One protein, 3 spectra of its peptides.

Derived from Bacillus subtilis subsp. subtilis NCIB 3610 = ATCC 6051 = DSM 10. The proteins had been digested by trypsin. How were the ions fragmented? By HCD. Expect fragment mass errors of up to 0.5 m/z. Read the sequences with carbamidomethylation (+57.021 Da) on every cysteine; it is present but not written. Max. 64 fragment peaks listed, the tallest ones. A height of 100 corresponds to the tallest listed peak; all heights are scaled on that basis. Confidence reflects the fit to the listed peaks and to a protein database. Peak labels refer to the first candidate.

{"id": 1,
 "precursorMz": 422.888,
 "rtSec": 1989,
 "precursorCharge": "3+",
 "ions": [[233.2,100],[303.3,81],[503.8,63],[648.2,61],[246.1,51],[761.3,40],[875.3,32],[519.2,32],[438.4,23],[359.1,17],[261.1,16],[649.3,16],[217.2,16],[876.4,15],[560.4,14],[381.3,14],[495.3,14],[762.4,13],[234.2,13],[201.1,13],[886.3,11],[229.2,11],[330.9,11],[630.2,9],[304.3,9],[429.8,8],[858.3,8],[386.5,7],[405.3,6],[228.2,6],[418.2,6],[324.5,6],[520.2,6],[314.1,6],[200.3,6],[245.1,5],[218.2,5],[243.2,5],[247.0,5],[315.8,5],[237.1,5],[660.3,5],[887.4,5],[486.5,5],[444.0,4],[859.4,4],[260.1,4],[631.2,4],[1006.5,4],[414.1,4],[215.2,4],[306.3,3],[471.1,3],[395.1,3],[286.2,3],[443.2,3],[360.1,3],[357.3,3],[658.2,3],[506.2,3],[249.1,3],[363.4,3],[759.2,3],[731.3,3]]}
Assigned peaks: 303.3 (y2+) | 418.2 (y3+) | 519.2 (y4+) | 260.1 (y4++) | 648.2 (y5+) | 761.3 (y6+) | 381.3 (y6++) | 875.3 (y7+) | 438.4 (y7++) | 1006.5 (y8+) | 503.8 (y8++) | 560.4 (y9++) | 261.1 (b2+) | 506.2 (b4+) | 858.3 (y7-NH3+) | 243.2 (b2-H2O+) | 731.3 (b6-NH3+) | 233.2 (a2+) | 520.2 (y4+ 13C) | 649.3 (y5+ 13C) | 762.4 (y6+ 13C) | 859.4 (y7-NH3+ 13C) | 876.4 (y7+ 13C)
First choice: FIMNIETDKR
Match confidence: 99%

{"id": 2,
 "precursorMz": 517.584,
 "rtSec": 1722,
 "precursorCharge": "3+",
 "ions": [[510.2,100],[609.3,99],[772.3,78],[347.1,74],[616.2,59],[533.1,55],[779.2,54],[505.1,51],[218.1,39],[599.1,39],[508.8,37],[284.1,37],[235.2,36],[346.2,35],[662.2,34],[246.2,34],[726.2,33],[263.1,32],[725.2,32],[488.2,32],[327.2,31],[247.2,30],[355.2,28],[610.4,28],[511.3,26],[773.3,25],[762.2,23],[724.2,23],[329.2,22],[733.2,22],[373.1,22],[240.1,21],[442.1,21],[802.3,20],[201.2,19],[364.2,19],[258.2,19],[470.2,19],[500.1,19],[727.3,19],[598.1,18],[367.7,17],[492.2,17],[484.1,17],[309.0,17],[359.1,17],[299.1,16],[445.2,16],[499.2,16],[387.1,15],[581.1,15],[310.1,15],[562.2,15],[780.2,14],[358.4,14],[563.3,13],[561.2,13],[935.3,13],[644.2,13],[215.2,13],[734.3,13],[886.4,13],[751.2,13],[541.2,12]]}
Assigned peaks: 246.2 (y2+) | 347.1 (y3+) | 510.2 (y4+) | 609.3 (y5+) | 772.3 (y6+) | 935.3 (y7+) | 258.2 (b2+) | 373.1 (b3+) | 488.2 (b4+) | 616.2 (b5+) | 779.2 (b6+) | 492.2 (y4-H2O+) | 598.1 (b5-H2O+) | 599.1 (b5-NH3+) | 644.2 (b10-H2O++) | 511.3 (y4+ 13C) | 610.4 (y5+ 13C) | 773.3 (y6+ 13C) | 780.2 (b6+ 13C)
First choice: KEDDQYYVYTVK
Match confidence: 99%

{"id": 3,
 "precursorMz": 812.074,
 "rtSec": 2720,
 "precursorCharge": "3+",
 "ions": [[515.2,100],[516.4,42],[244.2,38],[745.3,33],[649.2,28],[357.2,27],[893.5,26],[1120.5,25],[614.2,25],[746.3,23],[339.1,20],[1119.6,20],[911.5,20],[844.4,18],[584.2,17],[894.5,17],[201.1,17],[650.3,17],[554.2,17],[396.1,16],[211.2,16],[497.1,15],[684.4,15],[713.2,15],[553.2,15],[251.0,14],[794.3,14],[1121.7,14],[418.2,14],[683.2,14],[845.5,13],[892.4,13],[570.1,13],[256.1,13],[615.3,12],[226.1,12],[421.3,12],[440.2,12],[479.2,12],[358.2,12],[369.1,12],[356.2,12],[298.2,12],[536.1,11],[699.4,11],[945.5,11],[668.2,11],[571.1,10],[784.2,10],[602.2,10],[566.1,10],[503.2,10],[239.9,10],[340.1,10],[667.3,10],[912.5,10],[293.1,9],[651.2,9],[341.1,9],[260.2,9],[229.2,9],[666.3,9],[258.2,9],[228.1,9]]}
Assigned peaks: 260.2 (y2+) | 418.2 (y4+) | 614.2 (y6+) | 745.3 (y7+) | 844.4 (y8+) | 945.5 (y9+) | 1119.6 (y11+) | 229.2 (b2+) | 357.2 (b3+) | 602.2 (b6+) | 339.1 (b3-H2O+) | 440.2 (b4-H2O+) | 584.2 (b6-H2O+) | 683.2 (b7-H2O+) | 201.1 (a2+) | 258.2 (y5++ or b5++) | 515.2 (y5+ or b5+) | 615.3 (y6+ 13C)
First choice: EVQTGSVEENEISSTVMVPGTLK
Match confidence: 99%

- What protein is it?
  Putative efflux system component YknX (yknX, O31710).

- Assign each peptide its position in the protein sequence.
  EVQTGSVEENEISSTVMVPGTLK (36-58), FIMNIETDKR (298-307), KEDDQYYVYTVK (319-330).

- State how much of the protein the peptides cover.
  They cover 45 of 377 residues (12%).